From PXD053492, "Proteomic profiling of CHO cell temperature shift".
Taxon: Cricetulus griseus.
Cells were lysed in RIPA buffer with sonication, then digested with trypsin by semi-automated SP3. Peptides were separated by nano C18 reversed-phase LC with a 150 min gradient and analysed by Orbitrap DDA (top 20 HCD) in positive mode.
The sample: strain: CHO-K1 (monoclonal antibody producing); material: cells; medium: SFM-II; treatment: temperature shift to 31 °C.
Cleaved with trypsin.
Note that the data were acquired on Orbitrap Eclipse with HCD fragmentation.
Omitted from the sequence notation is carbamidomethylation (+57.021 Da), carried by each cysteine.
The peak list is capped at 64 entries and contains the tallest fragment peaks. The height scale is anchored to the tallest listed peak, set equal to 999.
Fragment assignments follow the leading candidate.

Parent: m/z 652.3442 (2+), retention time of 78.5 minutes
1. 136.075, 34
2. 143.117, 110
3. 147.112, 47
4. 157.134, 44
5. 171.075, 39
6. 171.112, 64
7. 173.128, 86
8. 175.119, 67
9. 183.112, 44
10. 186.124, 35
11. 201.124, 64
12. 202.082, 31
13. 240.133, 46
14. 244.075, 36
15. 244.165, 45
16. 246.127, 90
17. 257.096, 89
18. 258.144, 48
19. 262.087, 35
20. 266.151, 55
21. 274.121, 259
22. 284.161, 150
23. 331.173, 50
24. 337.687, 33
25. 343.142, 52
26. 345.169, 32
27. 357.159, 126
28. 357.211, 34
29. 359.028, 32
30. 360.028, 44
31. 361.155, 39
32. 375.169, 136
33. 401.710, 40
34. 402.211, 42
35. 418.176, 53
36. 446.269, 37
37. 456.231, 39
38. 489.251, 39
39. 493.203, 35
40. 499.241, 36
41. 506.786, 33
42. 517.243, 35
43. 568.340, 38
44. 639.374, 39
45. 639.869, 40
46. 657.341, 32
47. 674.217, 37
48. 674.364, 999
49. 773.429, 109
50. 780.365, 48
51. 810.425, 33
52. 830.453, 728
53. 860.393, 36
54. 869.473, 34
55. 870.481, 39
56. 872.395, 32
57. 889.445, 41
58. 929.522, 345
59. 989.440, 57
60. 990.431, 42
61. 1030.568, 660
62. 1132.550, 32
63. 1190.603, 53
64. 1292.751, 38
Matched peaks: 143.12 (int GL-CO); 171.11 (int GL); 173.13 (int TV-CO); 175.12 (y1+); 183.11 (int TV-H2O); 201.12 (int TV); 240.13 (int TVG-H2O); 244.08 (int CT-H2O); 246.13 (a2+); 258.14 (int TVG); 262.09 (int CT); 274.12 (b2+); 337.69 (y6++); 343.14 (int CTV-H2O); 357.16 (b3-H2O+); 357.21 (int TVGV); 361.16 (int CTV); 375.17 (b3+); 418.18 (int CTVG); 446.27 (y4+); 456.23 (b4-H2O+); 506.79 (y10-H2O++); 657.34 (y6-NH3+); 674.36 (y6+); 773.43 (y7+); 830.45 (y8+); 929.52 (y9+); 1030.57 (y10+); 1190.60 (y11+)
Best hit: ICTVGVPMGLTR 99%
Mods: only the fixed ones | Elemental formula: C55H98N16O16S2 | Precursor mass error: -3.8 ppm | Matched intensity: 74% | Bond coverage: 8 of 11 | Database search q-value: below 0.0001 | Precursor neutral mass: 1302.674 Da | Stretches of unproven order: P7-M8, G9-T11